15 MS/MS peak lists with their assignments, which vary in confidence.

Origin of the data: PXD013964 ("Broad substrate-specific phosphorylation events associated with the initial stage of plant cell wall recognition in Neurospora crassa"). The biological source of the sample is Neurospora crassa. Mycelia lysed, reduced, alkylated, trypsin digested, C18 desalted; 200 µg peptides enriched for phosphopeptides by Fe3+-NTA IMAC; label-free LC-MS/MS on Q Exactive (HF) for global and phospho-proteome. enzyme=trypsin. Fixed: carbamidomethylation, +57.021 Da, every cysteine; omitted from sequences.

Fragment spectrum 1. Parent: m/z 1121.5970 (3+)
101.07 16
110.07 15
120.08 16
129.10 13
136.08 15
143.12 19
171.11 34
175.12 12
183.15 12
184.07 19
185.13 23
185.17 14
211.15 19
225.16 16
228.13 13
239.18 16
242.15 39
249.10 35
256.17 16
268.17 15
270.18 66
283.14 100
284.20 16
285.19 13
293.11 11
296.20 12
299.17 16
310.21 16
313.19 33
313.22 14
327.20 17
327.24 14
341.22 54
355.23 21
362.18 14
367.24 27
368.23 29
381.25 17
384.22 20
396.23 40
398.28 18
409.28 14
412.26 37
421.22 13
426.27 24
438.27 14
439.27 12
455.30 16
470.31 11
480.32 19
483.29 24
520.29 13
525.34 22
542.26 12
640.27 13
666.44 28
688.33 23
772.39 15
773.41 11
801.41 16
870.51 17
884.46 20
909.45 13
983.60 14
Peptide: no confident match

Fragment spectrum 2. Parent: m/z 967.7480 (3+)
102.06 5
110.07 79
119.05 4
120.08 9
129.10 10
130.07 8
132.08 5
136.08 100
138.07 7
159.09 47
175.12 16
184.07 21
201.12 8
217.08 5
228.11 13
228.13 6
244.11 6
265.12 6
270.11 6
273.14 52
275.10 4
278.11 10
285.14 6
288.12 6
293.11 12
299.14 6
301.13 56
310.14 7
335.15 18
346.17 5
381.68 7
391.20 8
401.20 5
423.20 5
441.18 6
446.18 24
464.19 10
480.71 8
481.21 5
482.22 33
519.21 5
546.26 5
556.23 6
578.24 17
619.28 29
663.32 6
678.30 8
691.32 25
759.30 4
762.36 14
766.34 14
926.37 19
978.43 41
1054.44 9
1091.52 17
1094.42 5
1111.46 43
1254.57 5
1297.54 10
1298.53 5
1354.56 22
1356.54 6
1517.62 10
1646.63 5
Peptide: HYYNLATDIYEYGWGQCFHFCR picked at isotope +1
Estimated probability: 99%
Runners-up: none close
Formula: C134H174N34O36S2 | Bond coverage: 19 of 21 | Taxon: Neurospora crassa | Order taken from the database: H1-Y2, T7-D8
Peak labels: 102.06 imm E; 110.07 imm H; 120.08 imm F; 136.08 imm Y; 159.09 imm W; 175.12 y1; 217.08 TD internal; 228.13 NL internal; 244.11 GW internal; 265.12 YE-CO internal; 270.11 ATD-H2O internal; 273.14 a2; 275.10 YE-H2O internal; 278.11 YN internal; 285.14 FH internal; 288.12 ATD internal; 293.11 YE internal; 301.13 b2; 310.14 y4 2+; 335.15 y2; 346.17 b5 2+; 381.68 b6 2+; 391.20 YNL internal; 401.20 LATD internal; 423.20 b7-H2O 2+; 441.18 YYN internal; 446.18 b3-H2O; 464.19 b3; 480.71 b8-H2O 2+; 481.21 b8-NH3 2+; 482.22 y3; 519.21 y7-NH3 2+; 546.26 b9 2+; 556.23 y8 2+; 578.24 b4; 619.28 y4; 663.32 a5; 691.32 b5; 759.30 y11 2+; 762.36 b6; 766.34 y5; 926.37 y6; 978.43 b8; 1054.44 y7; 1091.52 b9; 1094.42 y8-NH3; 1111.46 y8; 1254.57 b10; 1297.54 y9; 1354.56 y10; 1517.62 y11

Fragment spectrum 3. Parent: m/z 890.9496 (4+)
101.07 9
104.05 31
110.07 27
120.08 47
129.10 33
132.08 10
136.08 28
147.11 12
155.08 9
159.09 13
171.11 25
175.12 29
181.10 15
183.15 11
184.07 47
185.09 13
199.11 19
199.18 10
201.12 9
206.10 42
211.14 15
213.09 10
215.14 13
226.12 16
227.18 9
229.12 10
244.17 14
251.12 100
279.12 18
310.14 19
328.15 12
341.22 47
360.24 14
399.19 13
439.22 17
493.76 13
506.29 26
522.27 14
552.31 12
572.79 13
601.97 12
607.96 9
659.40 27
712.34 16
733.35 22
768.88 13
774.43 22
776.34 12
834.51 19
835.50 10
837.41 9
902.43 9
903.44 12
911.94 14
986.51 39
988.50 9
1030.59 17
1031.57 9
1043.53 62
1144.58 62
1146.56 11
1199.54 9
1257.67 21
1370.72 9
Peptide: MFPTEASGVSFAHNPQITTTALLTGPDDWIGKR picked at isotope +2
Estimated probability: 80%
Runners-up: MFPTEASGVSFAHN[Deamidated]PQITTTALLTGPDDWIGKR picked at isotope +1, 5%
Taxon: Neurospora crassa
Peak labels for the first candidate: 101.07 imm Q; 104.05 imm M; 110.07 imm H; 120.08 imm F; 155.08 GP internal; 159.09 imm W; 171.11 IG internal; 175.12 y1; 181.10 PT-H2O internal; 185.09 PD-CO internal; 199.11 PT internal; 199.18 LL-CO internal; 213.09 PD internal; 215.14 IT internal; 226.12 PQ internal; 227.18 LL internal; 251.12 a2; 279.12 b2; 310.14 PTE-H2O internal; 328.15 PTE internal; 360.24 y3; 399.19 PTEA internal; 493.76 y8 2+; 522.27 y9 2+; 572.79 y10 2+; 659.40 y5; 774.43 y6; 986.51 y8; 1043.53 y9; 1144.58 y10; 1257.67 y11

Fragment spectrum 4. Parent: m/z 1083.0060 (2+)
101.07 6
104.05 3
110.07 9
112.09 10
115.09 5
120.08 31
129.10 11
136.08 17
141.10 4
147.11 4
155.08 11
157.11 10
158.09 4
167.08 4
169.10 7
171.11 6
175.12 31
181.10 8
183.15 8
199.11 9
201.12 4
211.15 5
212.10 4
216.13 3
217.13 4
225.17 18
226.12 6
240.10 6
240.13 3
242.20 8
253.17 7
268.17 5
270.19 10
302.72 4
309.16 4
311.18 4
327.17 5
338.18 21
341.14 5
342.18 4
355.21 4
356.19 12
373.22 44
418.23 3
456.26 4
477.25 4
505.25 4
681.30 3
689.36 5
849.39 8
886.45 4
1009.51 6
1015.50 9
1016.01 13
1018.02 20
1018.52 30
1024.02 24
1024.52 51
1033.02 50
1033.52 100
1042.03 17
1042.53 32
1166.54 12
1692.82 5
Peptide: RLPGIMSYFNQSGAST[Phospho]PTR picked at isotope +2
Estimated probability: 35%
Runners-up: RLPGIMSYFNQS[Phospho]GASTPTR picked at isotope +2, 25%; RLPGIMS[Phospho]YFNQSGASTPTR picked at isotope +2, 20%
Peak labels for the first candidate: 101.07 imm Q; 104.05 imm M; 112.09 imm R-NH3; 120.08 imm F; 136.08 imm Y; 157.11 y1-H2O; 158.09 y1-NH3; 175.12 y1; 242.20 a2; 253.17 b2-NH3; 268.17 LPG internal; 270.19 b2; 355.21 y3-H2O; 356.19 y3-NH3; 373.22 y3; 456.26 y4-H3PO4; 886.45 y9-H3PO4; 1033.02 p-H3PO4 2+; 1033.52 p-H3PO4 2+ iso1; 1692.82 b16-H3PO4

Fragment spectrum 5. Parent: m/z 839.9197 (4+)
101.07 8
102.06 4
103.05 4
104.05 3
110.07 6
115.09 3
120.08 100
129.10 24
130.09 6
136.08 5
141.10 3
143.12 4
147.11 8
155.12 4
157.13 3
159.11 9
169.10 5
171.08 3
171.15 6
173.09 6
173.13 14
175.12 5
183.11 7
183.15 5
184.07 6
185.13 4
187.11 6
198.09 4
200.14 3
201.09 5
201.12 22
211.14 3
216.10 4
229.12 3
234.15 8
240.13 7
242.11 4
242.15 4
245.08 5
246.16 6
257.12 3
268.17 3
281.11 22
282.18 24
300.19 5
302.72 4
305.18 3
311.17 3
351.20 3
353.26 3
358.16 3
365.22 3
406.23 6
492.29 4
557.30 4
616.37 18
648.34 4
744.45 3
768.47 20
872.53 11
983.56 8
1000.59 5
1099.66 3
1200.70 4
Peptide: LSVVSLS[Phospho]DDDRLMDELQSATVQGAKPITASK picked at isotope +2
Estimated probability: 30%
Runners-up: LSVVSLSDDDRLMDELQS[Phospho]ATVQGAKPITASK picked at isotope +2, 30%; LSVVS[Phospho]LSDDDRLMDELQSATVQGAKPITASK picked at isotope +2, 25%
Taxon: Neurospora crassa
Peak labels for the first candidate: 101.07 imm Q; 102.06 imm E; 104.05 imm M; 129.10 y1-H2O; 130.09 y1-NH3; 147.11 y1; 173.13 a2; 183.11 b2-H2O; 201.12 b2; 234.15 y2; 257.12 QGA internal; 282.18 b3-H2O; 300.19 b3; 305.18 y3; 358.16 DEL internal; 406.23 y4; 492.29 y10-NH3 2+; 616.37 y6; 744.45 y7; 872.53 y9; 983.56 y10-NH3; 1000.59 y10; 1099.66 y11; 1200.70 y12

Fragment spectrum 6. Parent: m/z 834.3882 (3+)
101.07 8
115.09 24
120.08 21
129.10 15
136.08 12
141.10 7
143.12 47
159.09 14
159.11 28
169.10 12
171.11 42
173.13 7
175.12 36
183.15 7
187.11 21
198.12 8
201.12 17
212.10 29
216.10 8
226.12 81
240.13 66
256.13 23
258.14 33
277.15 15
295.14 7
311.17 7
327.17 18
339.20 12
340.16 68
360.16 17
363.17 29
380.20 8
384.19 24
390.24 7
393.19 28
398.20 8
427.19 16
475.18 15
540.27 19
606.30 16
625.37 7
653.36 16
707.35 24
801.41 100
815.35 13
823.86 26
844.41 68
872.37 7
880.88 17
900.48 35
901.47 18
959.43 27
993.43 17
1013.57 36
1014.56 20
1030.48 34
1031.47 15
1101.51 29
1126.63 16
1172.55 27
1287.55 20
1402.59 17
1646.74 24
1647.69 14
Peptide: GLSVSAPQNPFDDAAADHTNVSMR picked at isotope +1
Estimated probability: 99%
Runners-up: none close
Formula: C104H162N32O38S | Bond coverage: 15 of 23 | Taxon: Neurospora crassa | Order taken from the database: G1-L2, V4-A6, P7-Q8, P10-F11, N20-V21, S22-M23
Peak labels: 101.07 imm Q; 120.08 imm F; 141.10 AP-CO internal; 143.12 a2; 159.11 SV-CO internal; 169.10 AP internal; 171.11 b2; 173.13 LS-CO internal; 175.12 y1; 187.11 SV internal; 198.12 PQ-CO internal; 201.12 LS internal; 212.10 NP internal; 216.10 TN internal; 226.12 PQ internal; 240.13 b3-H2O; 256.13 SAP internal; 258.14 b3; 295.14 y5-NH3 2+; 339.20 b4-H2O; 340.16 PQN internal; 360.16 PFD internal; 384.19 SAPQ internal; 393.19 y3; 475.18 PFDD internal; 606.30 y5; 707.35 y6; 815.35 y15-NH3 2+; 823.86 y15 2+; 844.41 y7; 872.37 y16-NH3 2+; 880.88 y16 2+; 959.43 y8; 993.43 y18 2+; 1030.48 y9; 1101.51 y10; 1172.55 y11; 1402.59 y13; 1646.74 y15

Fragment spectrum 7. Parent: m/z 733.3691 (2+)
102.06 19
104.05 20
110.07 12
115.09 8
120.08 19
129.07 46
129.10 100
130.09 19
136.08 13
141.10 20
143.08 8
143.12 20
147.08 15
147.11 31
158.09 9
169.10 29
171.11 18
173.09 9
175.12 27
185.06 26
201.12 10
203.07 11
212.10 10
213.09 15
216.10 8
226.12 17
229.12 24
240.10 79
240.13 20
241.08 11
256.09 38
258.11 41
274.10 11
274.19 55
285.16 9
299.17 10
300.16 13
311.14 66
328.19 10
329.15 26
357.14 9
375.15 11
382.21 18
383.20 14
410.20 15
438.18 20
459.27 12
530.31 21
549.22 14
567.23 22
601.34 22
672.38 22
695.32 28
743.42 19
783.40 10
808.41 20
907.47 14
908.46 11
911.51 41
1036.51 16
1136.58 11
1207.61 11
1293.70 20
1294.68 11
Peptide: EQAVEVIKECMK picked at isotope +2
Estimated probability: 99%
Runners-up: none close
Formula: C61H106N16O21S2 | Bond coverage: 9 of 11 | Taxon: Neurospora crassa | Order taken from the database: E1-Q2, C10-M11
Peak labels: 102.06 a1; 104.05 imm M; 129.10 y1-H2O; 130.09 y1-NH3; 147.11 y1; 240.10 b2-H2O; 241.08 b2-NH3; 258.11 b2; 299.17 QAV internal; 300.16 AVE internal; 311.14 b3-H2O; 328.19 VEV internal; 329.15 b3; 410.20 b4-H2O; 438.18 y3; 549.22 y4-H2O; 567.23 y4; 695.32 y5; 808.41 y6; 907.47 y7; 1036.51 y8

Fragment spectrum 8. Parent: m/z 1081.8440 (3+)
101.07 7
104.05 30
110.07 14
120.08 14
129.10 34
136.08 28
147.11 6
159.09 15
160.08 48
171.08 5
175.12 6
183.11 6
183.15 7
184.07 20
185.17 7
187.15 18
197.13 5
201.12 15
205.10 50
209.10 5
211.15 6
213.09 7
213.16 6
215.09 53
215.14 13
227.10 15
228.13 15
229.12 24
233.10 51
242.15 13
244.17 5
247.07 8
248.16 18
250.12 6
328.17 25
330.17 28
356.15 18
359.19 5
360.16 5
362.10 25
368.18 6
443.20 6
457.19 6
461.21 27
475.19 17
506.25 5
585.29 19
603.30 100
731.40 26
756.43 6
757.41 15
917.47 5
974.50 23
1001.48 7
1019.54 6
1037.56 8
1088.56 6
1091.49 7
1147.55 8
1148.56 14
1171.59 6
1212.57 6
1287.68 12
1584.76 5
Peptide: MTLDMDLEGYLNYVCHSLLGWKPEETK picked at isotope +1
Estimated probability: 65%
Runners-up: MTLDMDLEGYLN[Deamidated]YVCHSLLGWKPEETK, 15%
Taxon: Neurospora crassa
Peak labels for the first candidate: 104.05 imm M; 110.07 imm H; 129.10 y1-H2O; 136.08 imm Y; 147.11 y1; 159.09 imm W; 183.11 SL-H2O internal; 187.15 TL-CO internal; 197.13 TL-H2O internal; 201.12 SL internal; 205.10 a2; 215.09 b2-H2O; 215.14 TL internal; 227.10 PE internal; 228.13 LN internal; 229.12 LD internal; 233.10 b2; 247.07 DM internal; 248.16 y2; 328.17 b3-H2O; 330.17 TLD internal; 356.15 PEE internal; 359.19 y3-H2O; 360.16 LDM internal; 362.10 DMD internal; 443.20 b4-H2O; 457.19 PEET internal; 461.21 b4; 475.19 LDMD internal; 506.25 y4; 585.29 y5-H2O; 603.30 y5; 731.40 y6; 917.47 y7; 974.50 y8; 1147.55 y19 2+; 1287.68 y11; 1584.76 y13

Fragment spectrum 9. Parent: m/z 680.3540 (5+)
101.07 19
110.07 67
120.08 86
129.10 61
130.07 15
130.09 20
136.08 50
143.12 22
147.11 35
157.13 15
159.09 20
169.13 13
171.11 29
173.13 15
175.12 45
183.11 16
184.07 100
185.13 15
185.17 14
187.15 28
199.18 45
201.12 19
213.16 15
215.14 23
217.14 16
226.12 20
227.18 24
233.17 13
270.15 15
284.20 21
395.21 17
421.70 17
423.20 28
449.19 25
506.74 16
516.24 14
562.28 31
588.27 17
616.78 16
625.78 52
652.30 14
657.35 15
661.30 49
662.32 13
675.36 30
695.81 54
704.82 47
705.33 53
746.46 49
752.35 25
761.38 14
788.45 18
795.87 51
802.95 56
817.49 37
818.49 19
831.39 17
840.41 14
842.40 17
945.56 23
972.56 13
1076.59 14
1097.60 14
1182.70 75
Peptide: RGDYAAAHTSYGASLSAIPSTHPLAILLLCNR picked at isotope +1
Estimated probability: 90%
Runners-up: none close
Formula: C149H238N44O45S | Bond coverage: 13 of 31 | Taxon: Neurospora crassa | Order taken from the database: R1-A7, T9-G12, L15-I18, P19-H22, P23-L24, A25-I26, C30-N31
Peak labels: 110.07 imm H; 136.08 imm Y; 157.13 AI-CO internal; 173.13 SL-CO internal; 175.12 y1; 183.11 SL-H2O internal; 185.13 AI internal; 199.18 IL-CO internal; 201.12 SL internal; 227.18 IL internal; 421.70 b8 2+; 423.20 PSTH internal; 449.19 y3; 506.74 b10-H2O 2+; 562.28 y4; 588.27 b11-H2O 2+; 616.78 b12-H2O 2+; 625.78 b12 2+; 652.30 b13-H2O 2+; 661.30 b13 2+; 675.36 y5; 695.81 b14-H2O 2+; 704.82 b14 2+; 705.33 b7; 752.35 b15-H2O 2+; 788.45 y6; 795.87 b16-H2O 2+; 802.95 y14 2+; 831.39 b17-H2O 2+; 842.40 b8; 972.56 y8; 1182.70 y10

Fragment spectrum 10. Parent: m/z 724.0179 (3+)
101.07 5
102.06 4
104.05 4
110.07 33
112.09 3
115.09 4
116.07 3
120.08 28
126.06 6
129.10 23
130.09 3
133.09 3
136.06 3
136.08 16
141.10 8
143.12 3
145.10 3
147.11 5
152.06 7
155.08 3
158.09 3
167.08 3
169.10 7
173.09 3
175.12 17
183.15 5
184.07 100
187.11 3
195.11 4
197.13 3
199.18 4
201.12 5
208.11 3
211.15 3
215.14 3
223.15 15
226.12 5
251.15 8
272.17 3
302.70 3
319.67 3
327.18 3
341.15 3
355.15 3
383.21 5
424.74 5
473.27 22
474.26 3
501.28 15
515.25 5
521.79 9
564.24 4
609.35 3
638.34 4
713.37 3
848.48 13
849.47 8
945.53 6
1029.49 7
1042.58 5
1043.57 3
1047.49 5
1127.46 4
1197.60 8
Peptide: S[Phospho]RTFHVGFDPPPLHPSAAR picked at isotope +1
Estimated probability: 80%
Runners-up: SRT[Phospho]FHVGFDPPPLHPSAAR picked at isotope +1, 10%
Taxon: Neurospora crassa
Peak labels for the first candidate: 110.07 imm H; 112.09 imm R-NH3; 120.08 imm F; 158.09 y1-NH3; 175.12 y1; 319.67 y6 2+; 327.18 b3-H3PO4; 355.15 b5 2+; 424.74 y8 2+; 473.27 y9 2+; 501.28 y5; 515.25 b9-H3PO4 2+; 521.79 y10 2+; 564.24 b9 2+; 638.34 y6; 848.48 y8; 945.53 y9; 1029.49 b9-H3PO4; 1042.58 y10; 1127.46 b9

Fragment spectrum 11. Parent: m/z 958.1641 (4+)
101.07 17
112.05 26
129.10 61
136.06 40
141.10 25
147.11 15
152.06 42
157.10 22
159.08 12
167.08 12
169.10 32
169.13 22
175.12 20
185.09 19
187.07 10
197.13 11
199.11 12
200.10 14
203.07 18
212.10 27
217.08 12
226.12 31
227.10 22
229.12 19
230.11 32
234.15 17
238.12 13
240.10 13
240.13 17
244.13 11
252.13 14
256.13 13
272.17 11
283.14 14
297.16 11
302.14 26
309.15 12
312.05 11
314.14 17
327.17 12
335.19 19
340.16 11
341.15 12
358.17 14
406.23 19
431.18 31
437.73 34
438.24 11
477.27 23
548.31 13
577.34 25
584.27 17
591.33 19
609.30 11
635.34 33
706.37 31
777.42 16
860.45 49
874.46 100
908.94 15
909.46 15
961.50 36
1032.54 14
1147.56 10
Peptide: SDVEMADAS[Phospho]AAQTPAPESAAQTQQTDDASPAASAAATSK picked at isotope +1
Estimated probability: 40%
Runners-up: SDVEMADASAAQT[Phospho]PAPESAAQTQQTDDASPAASAAATSK picked at isotope +1, 40%
Peak labels for the first candidate: 101.07 imm Q; 129.10 y1-H2O; 147.11 y1; 203.07 b2; 212.10 SAA-H2O internal; 226.12 AAT-H2O internal; 230.11 SAA internal; 234.15 y2; 238.12 ASP-H2O internal; 240.13 PAA internal; 244.13 AAT internal; 256.13 ASP internal; 302.14 b3; 309.15 QTP-H2O internal; 314.14 PES internal; 327.17 QTP internal; 335.19 y3; 340.16 QTQ-H2O internal; 358.17 QTQ internal; 406.23 y4; 431.18 b4; 437.73 y10 2+; 477.27 y5; 548.31 y6; 584.27 PESAAQ internal; 635.34 y7; 706.37 y8; 777.42 y9; 874.46 y10; 961.50 y11; 1032.54 y12; 1147.56 y13

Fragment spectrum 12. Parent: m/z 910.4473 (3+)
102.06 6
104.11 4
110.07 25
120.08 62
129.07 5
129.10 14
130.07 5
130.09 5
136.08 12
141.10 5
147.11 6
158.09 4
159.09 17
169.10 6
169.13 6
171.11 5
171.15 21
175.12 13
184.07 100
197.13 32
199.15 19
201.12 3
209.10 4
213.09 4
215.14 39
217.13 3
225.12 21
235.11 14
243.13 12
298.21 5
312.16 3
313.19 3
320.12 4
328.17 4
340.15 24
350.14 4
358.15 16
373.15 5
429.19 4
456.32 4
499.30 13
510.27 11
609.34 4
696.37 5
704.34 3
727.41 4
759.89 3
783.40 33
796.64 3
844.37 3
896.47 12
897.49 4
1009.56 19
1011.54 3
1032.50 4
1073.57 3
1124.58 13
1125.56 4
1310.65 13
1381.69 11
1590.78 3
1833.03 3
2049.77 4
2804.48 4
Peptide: ELDFGEWLGYHAWDLISSVTFSR picked at isotope +1
Estimated probability: 99%
Runners-up: none close
Formula: C128H178N30O37 | Bond coverage: 13 of 22 | Taxon: Neurospora crassa | Order taken from the database: E1-L2, F4-Y10, T20-S22
Peak labels: 102.06 a1; 110.07 imm H; 120.08 imm F; 136.08 imm Y; 158.09 y1-NH3; 159.09 imm W; 171.11 LG internal; 175.12 y1; 201.12 IS internal; 209.10 HA internal; 215.14 a2; 225.12 b2-H2O; 235.11 FS internal; 243.13 b2; 320.12 DFG internal; 340.15 b3-H2O; 358.15 b3; 373.15 GEW internal; 429.19 GYHA internal; 510.27 y4; 609.34 y5; 696.37 y6; 759.89 y13 2+; 783.40 y7; 896.47 y8; 1009.56 y9; 1124.58 y10; 1310.65 y11; 1381.69 y12

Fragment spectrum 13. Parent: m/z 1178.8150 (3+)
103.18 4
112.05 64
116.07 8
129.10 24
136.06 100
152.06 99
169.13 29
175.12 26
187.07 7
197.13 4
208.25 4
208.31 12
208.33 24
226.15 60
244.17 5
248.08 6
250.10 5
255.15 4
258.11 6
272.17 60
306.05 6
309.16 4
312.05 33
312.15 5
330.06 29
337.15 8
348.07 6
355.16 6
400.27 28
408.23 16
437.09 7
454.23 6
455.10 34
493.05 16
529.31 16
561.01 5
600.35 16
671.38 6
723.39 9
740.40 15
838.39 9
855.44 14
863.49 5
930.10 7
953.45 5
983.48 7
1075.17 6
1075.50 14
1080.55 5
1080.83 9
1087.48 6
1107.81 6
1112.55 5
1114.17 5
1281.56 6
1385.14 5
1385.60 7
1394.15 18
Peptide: EGAPVPKPKPTVDEDS[Phospho]EGS[Phospho]EDEQDS[Phospho]AAEKPR
Estimated probability: 60%
Runners-up: EGAPVPKPKPT[Phospho]VDEDSEGS[Phospho]EDEQDS[Phospho]AAEKPR, 15%; EGAPVPKPKPT[Phospho]VDEDS[Phospho]EGSEDEQDS[Phospho]AAEKPR, 15%
Taxon: Neurospora crassa
Peak labels for the first candidate: 175.12 y1; 187.07 b2; 255.15 y2-NH3; 258.11 b3; 272.17 y2; 337.15 b4-H2O; 355.16 b4; 400.27 y3; 454.23 b5; 529.31 y4; 600.35 y5; 671.38 y6; 723.39 b14 2+; 740.40 y7-H3PO4; 838.39 y7

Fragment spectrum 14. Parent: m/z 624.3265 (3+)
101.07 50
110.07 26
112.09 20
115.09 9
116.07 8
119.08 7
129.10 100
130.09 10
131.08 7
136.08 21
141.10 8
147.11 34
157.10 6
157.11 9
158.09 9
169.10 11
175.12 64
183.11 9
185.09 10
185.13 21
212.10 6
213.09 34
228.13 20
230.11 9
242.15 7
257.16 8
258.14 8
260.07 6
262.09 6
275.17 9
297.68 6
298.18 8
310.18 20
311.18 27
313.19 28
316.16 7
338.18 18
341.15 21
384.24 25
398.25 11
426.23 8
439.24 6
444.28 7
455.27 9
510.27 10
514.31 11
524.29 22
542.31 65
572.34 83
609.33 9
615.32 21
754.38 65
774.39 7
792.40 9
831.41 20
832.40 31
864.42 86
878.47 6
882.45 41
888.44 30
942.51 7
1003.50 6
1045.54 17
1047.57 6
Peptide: RQLGSPDQVNSDPSLQK picked at isotope +2
Estimated probability: 99%
Runners-up: none close
Formula: C77H129N25O29 | Bond coverage: 9 of 16 | Taxon: Neurospora crassa | Order taken from the database: R1-L3, P6-D7, N10-D12, P13-L15
Peak labels: 101.07 imm Q; 112.09 imm R-NH3; 129.10 y1-H2O; 130.09 y1-NH3; 147.11 y1; 257.16 y2-H2O; 258.14 y2-NH3; 275.17 y2; 298.18 PSL internal; 311.18 b6-H2O 2+; 341.15 PDQ internal; 398.25 b3; 426.23 PSLQ internal; 455.27 b4; 514.31 a5; 524.29 b5-H2O; 542.31 b5; 572.34 y5; 754.38 b7; 882.45 b8; 888.44 y8

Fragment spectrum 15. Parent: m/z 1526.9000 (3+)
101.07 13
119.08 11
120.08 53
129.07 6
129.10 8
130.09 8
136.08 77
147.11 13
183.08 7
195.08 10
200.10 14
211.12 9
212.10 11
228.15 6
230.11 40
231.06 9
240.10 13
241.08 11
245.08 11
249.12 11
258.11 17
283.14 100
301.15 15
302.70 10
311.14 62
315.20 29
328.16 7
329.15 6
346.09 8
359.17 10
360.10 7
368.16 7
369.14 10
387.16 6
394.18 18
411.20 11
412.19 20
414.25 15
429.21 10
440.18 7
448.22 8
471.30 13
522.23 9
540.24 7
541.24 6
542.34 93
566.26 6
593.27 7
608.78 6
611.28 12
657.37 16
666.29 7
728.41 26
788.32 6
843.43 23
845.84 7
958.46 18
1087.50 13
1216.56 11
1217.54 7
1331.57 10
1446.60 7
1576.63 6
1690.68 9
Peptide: YFTQAQEQELAS[Phospho]DDDFEDDDDDDVDEDDEEDDADARPAK picked at isotope +2
Estimated probability: 80%
Runners-up: none close
Peak labels: 101.07 imm Q; 120.08 imm F; 129.10 y1-H2O; 130.09 y1-NH3; 136.08 imm Y; 147.11 y1; 200.10 QA internal; 212.10 TQ-H2O internal; 228.15 AR internal; 230.11 TQ internal; 231.06 DD internal; 240.10 QE-H2O internal; 245.08 ED internal; 249.12 FT internal; 258.11 QE internal; 283.14 a2; 301.15 TQA internal; 311.14 b2; 315.20 y3; 328.16 QAQ internal; 329.15 AQE internal; 346.09 DDD internal; 360.10 EDD internal; 394.18 b3-H2O; 412.19 b3; 448.22 FTQA internal; 471.30 y4; 522.23 b4-H2O; 540.24 b4; 542.34 y5; 593.27 b5-H2O; 608.78 y11 2+; 611.28 b5; 657.37 y6; 666.29 y12 2+; 728.41 y7; 788.32 y14 2+; 843.43 y8; 845.84 y15 2+; 958.46 y9; 1087.50 y10; 1216.56 y11; 1331.57 y12; 1446.60 y13; 1690.68 y15